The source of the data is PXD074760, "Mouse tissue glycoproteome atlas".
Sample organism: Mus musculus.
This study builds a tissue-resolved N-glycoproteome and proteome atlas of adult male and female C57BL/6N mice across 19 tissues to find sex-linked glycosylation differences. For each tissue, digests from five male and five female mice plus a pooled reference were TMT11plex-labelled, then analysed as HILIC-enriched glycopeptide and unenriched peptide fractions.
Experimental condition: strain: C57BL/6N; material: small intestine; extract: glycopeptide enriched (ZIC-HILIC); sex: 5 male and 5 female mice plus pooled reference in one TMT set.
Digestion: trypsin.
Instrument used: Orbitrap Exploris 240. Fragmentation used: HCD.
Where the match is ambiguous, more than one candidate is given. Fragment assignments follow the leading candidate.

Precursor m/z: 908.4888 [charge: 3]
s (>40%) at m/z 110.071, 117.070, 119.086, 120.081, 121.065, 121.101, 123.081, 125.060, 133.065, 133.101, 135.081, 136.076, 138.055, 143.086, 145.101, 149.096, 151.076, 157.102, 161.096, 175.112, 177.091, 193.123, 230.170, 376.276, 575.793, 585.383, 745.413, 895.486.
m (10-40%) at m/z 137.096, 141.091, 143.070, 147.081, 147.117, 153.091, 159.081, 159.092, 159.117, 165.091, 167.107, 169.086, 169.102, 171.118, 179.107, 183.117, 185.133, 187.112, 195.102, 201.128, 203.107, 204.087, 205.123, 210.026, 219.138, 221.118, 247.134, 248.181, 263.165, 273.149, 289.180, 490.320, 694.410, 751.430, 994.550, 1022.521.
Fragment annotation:
* 376.28 = y1+
* 490.32 = y3+
* 694.41 = y5+
* 751.43 = y6+
* 895.49 = y8+
* 994.55 = y9+
* 585.38 = b3+
* 745.41 = b4+
* 1022.52 = b6+
* 120.08 = imm(F)
* 136.08 = imm(Y)
* 230.17 = whole tag
Leading candidate: (tmt)-ELIC(cam)YNQFSVFVVGSGGFGGK(tmt)
Estimated confidence: strong
Modifications: a TMT 6/10/11-plex tag on the N-terminus, carbamidomethylation on C4 and a TMT 6/10/11-plex tag on K21
Error: +9.2 ppm
Explained intensity: 21%
Cleavages seen: 9 of 20
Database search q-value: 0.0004
Protein: Peroxisomal multifunctional enzyme type 2 (Hsd17b4, P51660)
Residues: 451-471
Neutral mass: 2722.445 Da
Residues the ladder does not order: E1-I3, Y5-N6, Q7-V12, G14-S15, G17-F18